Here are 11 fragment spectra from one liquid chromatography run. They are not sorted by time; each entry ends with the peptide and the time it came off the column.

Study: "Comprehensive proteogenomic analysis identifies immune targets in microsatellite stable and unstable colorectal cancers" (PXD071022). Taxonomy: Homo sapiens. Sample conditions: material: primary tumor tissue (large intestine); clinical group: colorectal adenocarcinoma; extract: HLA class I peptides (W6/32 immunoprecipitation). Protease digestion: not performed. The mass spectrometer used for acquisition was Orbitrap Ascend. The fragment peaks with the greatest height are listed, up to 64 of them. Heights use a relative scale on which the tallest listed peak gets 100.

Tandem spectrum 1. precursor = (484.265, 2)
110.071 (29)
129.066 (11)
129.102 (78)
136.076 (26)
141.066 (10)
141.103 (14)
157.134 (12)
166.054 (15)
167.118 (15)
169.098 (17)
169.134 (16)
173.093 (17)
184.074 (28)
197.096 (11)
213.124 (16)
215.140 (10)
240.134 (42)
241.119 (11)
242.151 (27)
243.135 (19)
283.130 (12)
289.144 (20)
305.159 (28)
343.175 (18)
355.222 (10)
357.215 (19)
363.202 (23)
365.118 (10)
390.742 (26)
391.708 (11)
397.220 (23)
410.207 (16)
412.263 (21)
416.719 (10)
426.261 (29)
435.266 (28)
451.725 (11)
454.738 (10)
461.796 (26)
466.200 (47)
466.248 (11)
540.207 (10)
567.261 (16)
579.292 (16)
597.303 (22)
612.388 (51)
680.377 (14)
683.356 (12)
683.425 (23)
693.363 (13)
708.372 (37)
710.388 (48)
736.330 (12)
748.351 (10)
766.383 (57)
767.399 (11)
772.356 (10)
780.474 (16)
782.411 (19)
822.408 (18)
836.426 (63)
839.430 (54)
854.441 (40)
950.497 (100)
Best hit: KEIAEHQL (confident, 99%)
Ions assigned:
- y3, 397.220
- y5, 597.303
- y6, 710.388
- y7, 839.430
- b6, 708.372
- b7, 836.426
- y2-H2O, 242.151
- y2-NH3, 243.135
- y5-H2O, 579.292
- y6-NH3, 693.363
- y7-NH3, 822.408
- b2-H2O, 240.134
- b2-NH3, 241.119
- b4-NH3^2, 213.124
- b7-NH3^2, 410.207
- a6, 680.377
- immonium H, 110.071
Eluted at 26.4 min

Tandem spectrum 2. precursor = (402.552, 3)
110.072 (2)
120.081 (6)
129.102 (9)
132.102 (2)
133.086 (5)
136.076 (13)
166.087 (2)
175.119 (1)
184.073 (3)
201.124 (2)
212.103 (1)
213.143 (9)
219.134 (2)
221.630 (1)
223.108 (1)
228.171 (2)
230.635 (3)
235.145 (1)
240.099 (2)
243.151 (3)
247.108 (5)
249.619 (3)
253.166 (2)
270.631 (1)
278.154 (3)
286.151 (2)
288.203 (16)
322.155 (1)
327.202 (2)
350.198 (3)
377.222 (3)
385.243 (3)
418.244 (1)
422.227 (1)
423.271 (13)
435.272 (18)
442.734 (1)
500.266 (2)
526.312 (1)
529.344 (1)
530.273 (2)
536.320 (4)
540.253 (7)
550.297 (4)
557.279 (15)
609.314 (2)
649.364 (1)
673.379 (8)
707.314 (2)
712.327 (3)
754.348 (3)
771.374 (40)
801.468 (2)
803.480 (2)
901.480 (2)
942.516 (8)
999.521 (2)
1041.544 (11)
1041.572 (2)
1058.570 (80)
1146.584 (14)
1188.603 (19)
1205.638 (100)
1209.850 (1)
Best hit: RERDVDLRF (confident, 99%)
Ions assigned:
- y1, 166.087
- y3, 435.272
- y4, 550.297
- y5, 649.364
- b2, 286.151
- b3^2, 221.630
- b4, 557.279
- b6, 771.374
- b7^2, 442.734
- y3-NH3, 418.244
- b4-NH3, 540.253
- b4-NH3^2, 270.631
- b6-NH3, 754.348
- precursor, 1205.638
- immonium F, 120.081
Eluted at 50.6 min

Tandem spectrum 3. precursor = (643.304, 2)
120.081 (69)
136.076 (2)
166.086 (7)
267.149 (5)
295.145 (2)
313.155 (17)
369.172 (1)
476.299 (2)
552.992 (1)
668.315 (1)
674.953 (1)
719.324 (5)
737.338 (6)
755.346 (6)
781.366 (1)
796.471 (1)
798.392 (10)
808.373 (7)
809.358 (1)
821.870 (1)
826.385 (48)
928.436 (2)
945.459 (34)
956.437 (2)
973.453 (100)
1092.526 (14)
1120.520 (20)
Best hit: RYFNSSAFFF (confident, 99%)
Ions assigned:
- y1, 166.086
- y2, 313.155
- b5, 668.315
- b6, 755.346
- b7, 826.385
- b8, 973.453
- b9, 1120.520
- y2-H2O, 295.145
- b6-H2O, 737.338
- b6-H2O^2, 369.172
- b7-H2O, 808.373
- b7-NH3, 809.358
- a7, 798.392
- a8, 945.459
- a9, 1092.526
- immonium F, 120.081
- immonium Y, 136.076
Eluted at 113.7 min

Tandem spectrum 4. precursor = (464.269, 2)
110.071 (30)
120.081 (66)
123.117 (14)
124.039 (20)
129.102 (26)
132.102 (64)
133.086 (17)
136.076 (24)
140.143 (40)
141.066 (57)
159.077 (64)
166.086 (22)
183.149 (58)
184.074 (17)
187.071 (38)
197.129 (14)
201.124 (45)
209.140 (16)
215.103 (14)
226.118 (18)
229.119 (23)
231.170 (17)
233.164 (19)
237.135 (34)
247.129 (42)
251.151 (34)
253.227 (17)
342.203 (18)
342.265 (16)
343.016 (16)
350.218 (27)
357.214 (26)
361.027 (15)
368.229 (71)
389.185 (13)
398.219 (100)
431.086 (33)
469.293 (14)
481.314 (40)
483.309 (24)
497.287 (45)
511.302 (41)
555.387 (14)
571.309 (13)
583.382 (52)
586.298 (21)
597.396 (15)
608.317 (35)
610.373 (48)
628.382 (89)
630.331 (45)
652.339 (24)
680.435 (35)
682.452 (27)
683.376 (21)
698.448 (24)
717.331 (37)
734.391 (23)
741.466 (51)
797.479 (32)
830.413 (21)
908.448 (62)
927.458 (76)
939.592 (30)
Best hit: GEIFLHVL (confident, 99%)
Ions assigned:
- y1, 132.102
- y2, 231.170
- y3, 368.229
- y4, 481.314
- y5, 628.382
- y6, 741.466
- b2, 187.071
- y3-H2O, 350.218
- a2, 159.077
- int. FLH, 398.219
- int. FLHV, 497.287
- int. IFLH, 511.302
- immonium H, 110.071
- immonium F, 120.081
Eluted at 99.0 min

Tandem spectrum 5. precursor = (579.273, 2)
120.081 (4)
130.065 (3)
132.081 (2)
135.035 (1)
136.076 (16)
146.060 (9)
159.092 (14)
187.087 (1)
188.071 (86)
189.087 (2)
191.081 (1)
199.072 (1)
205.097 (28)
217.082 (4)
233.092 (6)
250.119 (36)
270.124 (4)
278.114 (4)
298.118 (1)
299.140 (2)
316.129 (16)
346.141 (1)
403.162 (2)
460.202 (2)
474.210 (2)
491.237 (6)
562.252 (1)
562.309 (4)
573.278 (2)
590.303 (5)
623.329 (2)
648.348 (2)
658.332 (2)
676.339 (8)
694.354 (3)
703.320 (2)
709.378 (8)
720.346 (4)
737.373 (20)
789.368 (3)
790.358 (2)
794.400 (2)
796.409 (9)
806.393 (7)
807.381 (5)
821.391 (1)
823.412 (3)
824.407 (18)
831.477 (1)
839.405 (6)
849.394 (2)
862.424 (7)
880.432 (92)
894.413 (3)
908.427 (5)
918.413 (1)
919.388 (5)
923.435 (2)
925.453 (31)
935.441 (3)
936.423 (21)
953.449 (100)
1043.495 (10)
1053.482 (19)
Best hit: NYGRVFSEW (confident, 99%)
Ions assigned:
- y1, 205.097
- y6, 823.412
- y7, 880.432
- y8, 1043.495
- b2, 278.114
- b4, 491.237
- b5, 590.303
- b6, 737.373
- b7, 824.407
- b8, 953.449
- y1-H2O, 187.087
- y2-H2O, 316.129
- y3-H2O, 403.162
- y7-H2O, 862.424
- b4-NH3, 474.210
- b5-NH3, 573.278
- b6-NH3, 720.346
- b7-H2O, 806.393
- b7-NH3, 807.381
- b8-H2O, 935.441
- b8-NH3, 936.423
- a2, 250.119
- a5, 562.309
- a6, 709.378
- a7, 796.409
- a8, 925.453
- int. SE-CO, 189.087
- int. SE-H2O, 199.072
- int. SE, 217.082
- immonium F, 120.081
- immonium Y, 136.076
- immonium W, 159.092
Eluted at 87.1 min

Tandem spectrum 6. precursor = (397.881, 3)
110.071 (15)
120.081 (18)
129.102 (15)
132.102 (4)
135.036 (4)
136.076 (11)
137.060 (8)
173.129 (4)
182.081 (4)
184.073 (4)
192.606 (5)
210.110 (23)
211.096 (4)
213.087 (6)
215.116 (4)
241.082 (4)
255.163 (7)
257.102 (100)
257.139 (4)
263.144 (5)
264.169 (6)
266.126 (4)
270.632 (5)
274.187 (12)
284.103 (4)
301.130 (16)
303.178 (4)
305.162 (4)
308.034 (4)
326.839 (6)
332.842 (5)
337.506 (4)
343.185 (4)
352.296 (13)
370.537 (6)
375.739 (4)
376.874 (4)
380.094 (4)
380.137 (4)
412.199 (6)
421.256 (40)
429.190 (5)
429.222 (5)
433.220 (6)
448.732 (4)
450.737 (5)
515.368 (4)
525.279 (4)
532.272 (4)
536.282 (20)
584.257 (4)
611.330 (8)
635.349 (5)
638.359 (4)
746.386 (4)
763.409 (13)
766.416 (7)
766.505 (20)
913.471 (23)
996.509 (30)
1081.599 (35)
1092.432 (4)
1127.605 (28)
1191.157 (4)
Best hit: KYHQVDVRF (confident, 99%)
Ions assigned:
- y3, 421.256
- y4, 536.282
- y5, 635.349
- y6, 763.409
- y7^2, 450.737
- y8^2, 532.272
- b3, 429.222
- b3^2, 215.116
- y2-NH3, 305.162
- y6-NH3, 746.386
- b3-NH3, 412.199
- b4-NH3^2, 270.632
- a2, 264.169
- int. YHQ, 429.190
- immonium H, 110.071
- immonium F, 120.081
- immonium Y, 136.076
Eluted at 46.4 min

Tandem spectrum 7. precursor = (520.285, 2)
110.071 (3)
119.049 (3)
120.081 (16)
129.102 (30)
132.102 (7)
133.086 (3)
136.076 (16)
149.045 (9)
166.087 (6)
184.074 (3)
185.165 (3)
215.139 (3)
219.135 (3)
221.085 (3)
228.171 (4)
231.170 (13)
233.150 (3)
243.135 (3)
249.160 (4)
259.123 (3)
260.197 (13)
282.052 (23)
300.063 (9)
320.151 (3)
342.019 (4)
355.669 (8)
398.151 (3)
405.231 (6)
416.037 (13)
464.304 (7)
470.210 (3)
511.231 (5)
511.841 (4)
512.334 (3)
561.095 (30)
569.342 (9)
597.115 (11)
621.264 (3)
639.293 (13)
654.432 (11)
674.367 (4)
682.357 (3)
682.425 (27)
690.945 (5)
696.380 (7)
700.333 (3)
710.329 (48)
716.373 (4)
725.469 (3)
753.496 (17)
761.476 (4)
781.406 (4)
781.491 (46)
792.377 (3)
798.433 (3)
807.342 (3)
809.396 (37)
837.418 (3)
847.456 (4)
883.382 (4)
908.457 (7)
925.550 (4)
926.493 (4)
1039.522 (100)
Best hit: HEMLQAVVL (confident, 99%)
Ions assigned:
- y1, 132.102
- y2, 231.170
- b3, 398.151
- b4, 511.231
- b5, 639.293
- b5^2, 320.151
- b6, 710.329
- b6^2, 355.669
- b7, 809.396
- b8, 908.457
- b7-NH3, 792.377
- a7, 781.406
- immonium H, 110.071
Eluted at 82.7 min

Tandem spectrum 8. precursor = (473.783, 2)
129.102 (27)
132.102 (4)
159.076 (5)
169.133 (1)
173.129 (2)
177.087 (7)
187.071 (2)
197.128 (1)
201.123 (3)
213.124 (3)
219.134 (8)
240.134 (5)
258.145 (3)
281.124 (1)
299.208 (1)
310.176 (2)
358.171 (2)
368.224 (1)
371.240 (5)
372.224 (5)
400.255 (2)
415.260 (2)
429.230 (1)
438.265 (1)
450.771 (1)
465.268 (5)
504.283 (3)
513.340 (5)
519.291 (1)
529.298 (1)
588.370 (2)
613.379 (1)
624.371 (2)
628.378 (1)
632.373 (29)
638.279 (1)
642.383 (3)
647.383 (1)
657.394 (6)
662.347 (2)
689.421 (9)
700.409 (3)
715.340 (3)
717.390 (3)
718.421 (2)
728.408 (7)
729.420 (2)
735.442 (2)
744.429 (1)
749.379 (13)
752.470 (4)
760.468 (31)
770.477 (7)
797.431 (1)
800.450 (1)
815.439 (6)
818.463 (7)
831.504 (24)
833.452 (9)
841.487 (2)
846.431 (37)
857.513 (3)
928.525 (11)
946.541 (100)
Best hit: KETIGKISA (confident, 98%)
Ions assigned:
- y2, 177.087
- y6, 588.370
- y7, 689.421
- y8, 818.463
- b2, 258.145
- b5, 529.298
- b6, 657.394
- b7, 770.477
- b8, 857.513
- y2-H2O, 159.076
- y4-H2O, 400.255
- y4-NH3^2, 201.123
- y8-H2O, 800.450
- b2-H2O, 240.134
- b7-H2O, 752.470
- precursor-NH3^2, 465.268
Another precursor seems to contribute: DAKGRTVSL (2+, m/z 473.77): y1 132.102, b2 187.071, y2 219.134, y6 632.373, b7 728.408, y7 760.468, b8 815.439, y8 831.504
Eluted at 31.7 min

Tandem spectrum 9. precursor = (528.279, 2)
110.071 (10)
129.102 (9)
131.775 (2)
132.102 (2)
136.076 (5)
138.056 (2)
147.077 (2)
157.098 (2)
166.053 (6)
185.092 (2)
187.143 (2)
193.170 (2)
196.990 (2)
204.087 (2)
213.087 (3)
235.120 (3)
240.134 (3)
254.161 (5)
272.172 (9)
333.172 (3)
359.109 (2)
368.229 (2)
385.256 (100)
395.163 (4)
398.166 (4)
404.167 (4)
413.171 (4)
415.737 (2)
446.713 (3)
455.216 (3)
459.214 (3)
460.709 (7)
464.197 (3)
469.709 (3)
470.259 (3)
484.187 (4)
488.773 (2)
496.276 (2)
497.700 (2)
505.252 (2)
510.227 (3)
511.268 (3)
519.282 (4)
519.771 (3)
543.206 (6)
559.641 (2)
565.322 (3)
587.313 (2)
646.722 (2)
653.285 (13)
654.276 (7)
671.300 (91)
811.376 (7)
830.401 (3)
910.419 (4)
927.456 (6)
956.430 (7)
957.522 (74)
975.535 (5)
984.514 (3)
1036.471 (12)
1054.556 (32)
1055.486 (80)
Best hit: KPNESDPRL (confident, 99%)
Ions assigned:
- y1, 132.102
- y3, 385.256
- y5, 587.313
- y7, 830.401
- y8, 927.456
- b4^2, 235.120
- b6, 671.300
- y3-NH3, 368.229
- y8-NH3, 910.419
- b6-H2O, 653.285
- b6-NH3, 654.276
- precursor-H2O^2, 519.282
- precursor-NH3^2, 519.771
- int. DP-CO, 185.092
- int. DP, 213.087
- int. PR, 254.161
- int. PNESD, 543.206
Eluted at 24.1 min

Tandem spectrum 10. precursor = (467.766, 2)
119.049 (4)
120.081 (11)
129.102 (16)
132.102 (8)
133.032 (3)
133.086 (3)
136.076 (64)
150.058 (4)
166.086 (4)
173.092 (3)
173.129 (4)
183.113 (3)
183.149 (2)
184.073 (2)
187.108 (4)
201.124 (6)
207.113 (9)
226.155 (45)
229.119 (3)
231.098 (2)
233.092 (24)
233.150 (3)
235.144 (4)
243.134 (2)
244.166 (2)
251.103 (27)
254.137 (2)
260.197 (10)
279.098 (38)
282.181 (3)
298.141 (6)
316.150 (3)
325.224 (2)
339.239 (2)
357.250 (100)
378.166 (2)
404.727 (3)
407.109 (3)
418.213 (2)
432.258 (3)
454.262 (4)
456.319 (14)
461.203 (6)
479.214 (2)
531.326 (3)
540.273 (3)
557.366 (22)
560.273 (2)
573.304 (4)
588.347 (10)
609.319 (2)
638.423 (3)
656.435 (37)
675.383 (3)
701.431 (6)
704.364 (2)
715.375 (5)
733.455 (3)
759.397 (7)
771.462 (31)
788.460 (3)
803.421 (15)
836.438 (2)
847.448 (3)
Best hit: YDVTVPKL (confident, 99%)
Ions assigned:
- y1, 132.102
- y2, 260.197
- y3, 357.250
- y4, 456.319
- y5, 557.366
- y6, 656.435
- y7, 771.462
- b2, 279.098
- b3, 378.166
- b4, 479.214
- y3-H2O, 339.239
- y6-H2O, 638.423
- b4-H2O, 461.203
- b5-H2O, 560.273
- a2, 251.103
- int. VT-CO, 173.129
- int. VT-H2O, 183.113
- int. VT, 201.124
- int. PK, 226.155
- int. DVT-H2O, 298.141
- int. DVT, 316.150
- int. VPK, 325.224
- immonium Y, 136.076
Eluted at 77.5 min

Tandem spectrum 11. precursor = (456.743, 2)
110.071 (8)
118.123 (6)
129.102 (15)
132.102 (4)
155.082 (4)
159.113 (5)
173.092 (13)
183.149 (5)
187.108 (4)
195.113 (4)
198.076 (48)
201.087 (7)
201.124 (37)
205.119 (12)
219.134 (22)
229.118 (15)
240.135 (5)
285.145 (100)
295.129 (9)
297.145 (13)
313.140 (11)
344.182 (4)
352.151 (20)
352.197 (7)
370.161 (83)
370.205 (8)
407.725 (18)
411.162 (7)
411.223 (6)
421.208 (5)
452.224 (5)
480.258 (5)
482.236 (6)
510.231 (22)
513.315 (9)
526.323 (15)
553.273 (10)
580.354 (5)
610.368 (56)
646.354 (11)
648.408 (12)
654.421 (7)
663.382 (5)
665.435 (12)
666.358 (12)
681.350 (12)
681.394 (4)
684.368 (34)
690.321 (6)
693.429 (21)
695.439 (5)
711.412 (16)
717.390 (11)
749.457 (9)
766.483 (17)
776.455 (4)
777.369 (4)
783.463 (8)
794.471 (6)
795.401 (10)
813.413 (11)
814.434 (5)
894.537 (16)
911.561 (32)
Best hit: VESVQHTL (confident, 98%)
Ions assigned:
- y1, 132.102
- y3, 370.205
- y6, 684.368
- y7, 813.413
- b2, 229.118
- y3-H2O, 352.197
- y4-H2O, 480.258
- y6-H2O, 666.358
- y7-H2O, 795.401
- a2, 201.124
- immonium H, 110.071
Eluted at 35.7 min